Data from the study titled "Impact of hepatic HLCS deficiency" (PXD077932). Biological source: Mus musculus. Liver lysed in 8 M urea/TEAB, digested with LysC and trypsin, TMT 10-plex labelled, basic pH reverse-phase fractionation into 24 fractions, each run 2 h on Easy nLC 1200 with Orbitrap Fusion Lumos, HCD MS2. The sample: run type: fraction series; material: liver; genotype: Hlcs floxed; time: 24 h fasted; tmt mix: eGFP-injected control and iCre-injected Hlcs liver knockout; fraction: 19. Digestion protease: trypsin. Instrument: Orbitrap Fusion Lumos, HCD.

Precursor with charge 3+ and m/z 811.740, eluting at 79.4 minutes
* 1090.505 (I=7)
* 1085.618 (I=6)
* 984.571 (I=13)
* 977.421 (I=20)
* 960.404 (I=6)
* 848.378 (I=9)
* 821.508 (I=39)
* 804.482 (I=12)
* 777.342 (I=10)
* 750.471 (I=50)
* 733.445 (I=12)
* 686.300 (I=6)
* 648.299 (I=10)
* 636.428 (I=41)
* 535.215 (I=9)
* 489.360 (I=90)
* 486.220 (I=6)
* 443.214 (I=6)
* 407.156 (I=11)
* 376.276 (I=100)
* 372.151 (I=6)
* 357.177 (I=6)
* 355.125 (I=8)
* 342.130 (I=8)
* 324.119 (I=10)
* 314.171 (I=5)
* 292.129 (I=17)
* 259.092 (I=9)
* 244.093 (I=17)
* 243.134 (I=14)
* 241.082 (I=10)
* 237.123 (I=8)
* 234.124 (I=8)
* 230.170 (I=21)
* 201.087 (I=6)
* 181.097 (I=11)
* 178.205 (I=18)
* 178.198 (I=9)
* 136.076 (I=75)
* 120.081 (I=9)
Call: YQDQLEAEIEETYANFIK(tmt)
How sure: firm, 99%
Molecular formula: C107[13C]4H166N23[15N]O37; Matched intensity: 88%; Backbone bonds with an ion: 15 of 17; From protein: Atlastin-2 (Atl2, Q6PA06); Order not fixed by the main ion series: Y1-Q2
Labelled peaks: y1 +K(tmt) 376.28; y2 +I 489.36; y3 +F 636.43; y4 +N 750.47; y5 +A 821.51; y6 +Y 984.57; y7 +T 1085.62; b2 +YQ 292.13; b3 +D 407.16; b4 +Q 535.22; b5 +L 648.30; b6 +E 777.34; b7 +A 848.38; b8 +E 977.42; b9 +I 1090.51; y4-NH3 733.45; y5-NH3 804.48; b8-NH3 960.40; EA internal 201.09; EE-H2O internal 241.08; LE internal 243.13; QD internal 244.09; EE internal 259.09; LEA internal 314.17; DQL internal 357.18; QDQ internal 372.15; LEAE internal 443.21; DQLE internal 486.22; imm(F) 120.08; imm(Y) 136.08; whole tag 230.17